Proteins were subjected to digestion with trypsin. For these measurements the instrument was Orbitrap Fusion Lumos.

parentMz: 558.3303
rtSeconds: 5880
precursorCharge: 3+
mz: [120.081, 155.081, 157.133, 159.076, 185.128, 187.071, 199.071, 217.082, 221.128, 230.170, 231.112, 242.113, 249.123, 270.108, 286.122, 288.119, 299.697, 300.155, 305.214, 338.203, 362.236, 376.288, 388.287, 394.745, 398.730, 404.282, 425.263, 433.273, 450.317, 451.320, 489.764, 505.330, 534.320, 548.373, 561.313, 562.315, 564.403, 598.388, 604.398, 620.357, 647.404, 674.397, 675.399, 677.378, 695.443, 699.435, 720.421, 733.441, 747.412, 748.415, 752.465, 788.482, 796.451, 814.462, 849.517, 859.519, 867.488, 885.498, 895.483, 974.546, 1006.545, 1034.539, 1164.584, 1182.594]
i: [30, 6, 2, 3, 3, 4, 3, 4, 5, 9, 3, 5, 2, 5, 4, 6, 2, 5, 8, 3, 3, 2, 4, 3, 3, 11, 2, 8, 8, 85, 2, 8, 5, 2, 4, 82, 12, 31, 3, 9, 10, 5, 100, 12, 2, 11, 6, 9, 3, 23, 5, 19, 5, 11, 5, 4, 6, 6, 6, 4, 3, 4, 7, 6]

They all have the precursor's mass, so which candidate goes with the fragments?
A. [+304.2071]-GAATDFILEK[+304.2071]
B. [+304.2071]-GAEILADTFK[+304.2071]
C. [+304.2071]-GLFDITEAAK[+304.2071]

Candidate B.

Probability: 99%
Matched peaks: 120.081: immonium F; 157.133: internal-LA-28; 159.076: internal-AD-28; 185.128: internal-LA; 187.071: internal-AD; 199.071: internal-DT-18; 217.082: internal-DT; 221.128: internal-TF-28; 231.112: internal-TF-18; 249.123: internal-TF; 270.108: internal-ADT-18; 288.119: internal-ADT; 299.697: y2(2+); 300.155: internal-LAD; 305.214: whole tag; 362.236: b1; 398.730: y4-18(2+); 433.273: b2; 451.320: y1; 534.320: a3; 562.315: b3; 598.388: y2; 647.404: a4; 675.399: b4; 699.435: y3; 788.482: b5; 796.451: y4-18; 814.462: y4; 859.519: b6; 867.488: y5-18; 885.498: y5; 974.546: b7